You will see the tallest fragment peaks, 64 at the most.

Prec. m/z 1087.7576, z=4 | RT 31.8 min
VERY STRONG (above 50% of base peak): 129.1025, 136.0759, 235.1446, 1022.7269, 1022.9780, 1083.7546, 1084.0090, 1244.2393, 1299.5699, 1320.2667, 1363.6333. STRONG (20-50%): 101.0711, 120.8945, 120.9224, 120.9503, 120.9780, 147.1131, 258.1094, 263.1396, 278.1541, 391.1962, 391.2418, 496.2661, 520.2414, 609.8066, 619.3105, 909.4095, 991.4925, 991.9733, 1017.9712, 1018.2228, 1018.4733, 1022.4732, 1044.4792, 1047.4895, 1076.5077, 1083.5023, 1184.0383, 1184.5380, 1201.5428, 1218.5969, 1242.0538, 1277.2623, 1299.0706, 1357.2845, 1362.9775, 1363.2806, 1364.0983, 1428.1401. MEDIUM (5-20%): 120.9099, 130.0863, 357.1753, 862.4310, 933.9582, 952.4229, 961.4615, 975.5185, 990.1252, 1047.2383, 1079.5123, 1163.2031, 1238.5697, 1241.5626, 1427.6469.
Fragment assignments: y1 +K = 147.1131; y2 +M = 278.1541; y3 +L = 391.2418; y8++ = 496.2661; y20++ = 1184.0383; y21++ +D = 1241.5626; y22++ +D = 1299.0706; y24++ +EK = 1427.6469; b2 +YV = 263.1396; b3 +Q = 391.1962; b4 +E = 520.2414; b5 +V = 619.3105; b7 +KD = 862.4310; b8 +I = 975.5185; b10 +NE = 1218.5969; b10++ = 609.8066; b15++ = 933.9582; b31+++ = 1238.5697; y1-H2O = 129.1025; y1-NH3 = 130.0863; a2 = 235.1446; parent-NH3++++ = 1083.5023; int VQE = 357.1753; imm(Q) = 101.0711; imm(Y) = 136.0759; parent-NH3++++ 13C = 1083.7546; parent-NH3++++ 13C2 = 1084.0090; y20++ 13C = 1184.5380; y21++ 13C = 1242.0538; y22++ 13C = 1299.5699; y24++ 13C = 1428.1401
Proposed sequence: YVQEVKDINEYLEKDDSETENSQQVEEDISREDLMK
Estimated confidence: 0.90
Next best: none found
Modified residues: none; Calculated mass: 4346.9860 Da; Precursor mass error: +3.5 ppm; Matched intensity: 51%; Taxon: Methanococcus maripaludis; Measured neutral mass: 4347.001 Da; Stretches of unproven order: Y1-V2, K6-D7, N9-E10, Y11-L12, E13-K14, S17-D28, I29-R31, E32-D33

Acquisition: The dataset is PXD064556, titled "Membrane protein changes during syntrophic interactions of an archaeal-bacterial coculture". Species listed for the study: Nitratidesulfovibrio vulgaris str. Hildenborough and Methanococcus maripaludis S2. Digestion of the proteins employed trypsin. The spectra come from Orbitrap Exploris 480, and fragmentation was by HCD.